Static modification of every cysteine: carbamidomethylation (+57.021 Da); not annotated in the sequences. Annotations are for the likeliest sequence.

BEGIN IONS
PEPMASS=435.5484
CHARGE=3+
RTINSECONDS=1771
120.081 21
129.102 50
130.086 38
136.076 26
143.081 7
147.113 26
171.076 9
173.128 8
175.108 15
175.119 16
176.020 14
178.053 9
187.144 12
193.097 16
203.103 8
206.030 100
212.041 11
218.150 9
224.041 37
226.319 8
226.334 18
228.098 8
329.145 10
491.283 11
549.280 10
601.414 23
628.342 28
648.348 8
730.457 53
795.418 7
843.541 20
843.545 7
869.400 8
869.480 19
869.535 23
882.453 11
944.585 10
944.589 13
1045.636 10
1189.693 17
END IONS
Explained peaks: y1 at 147.113, y4 at 549.280, y5 at 648.348, y6 at 795.418, y7 at 882.453, b2 at 203.103, y1-H2O at 129.102, y1-NH3 at 130.086, a2 at 175.108, immonium F at 120.081, immonium Y at 136.076
Potential peptides:
- TTGYSFVNCKK [confident, 99%]
PTMs: only the fixed ones
Formula: C57H89N15O18S
Monoisotopic mass: 1303.6231 Da
Mass error: +0.2 ppm
Bond coverage: 6 of 10
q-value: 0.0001
Measured neutral mass: 1303.623 Da

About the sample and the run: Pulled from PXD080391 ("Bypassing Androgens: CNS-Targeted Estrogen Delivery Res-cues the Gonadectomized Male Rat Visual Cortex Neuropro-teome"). The analysed material came from Rattus norvegicus. Conditions of this sample: strain: Brown Norway; material: visual cortex. The enzyme used for digestion was trypsin. Instrument = Orbitrap Exploris 480.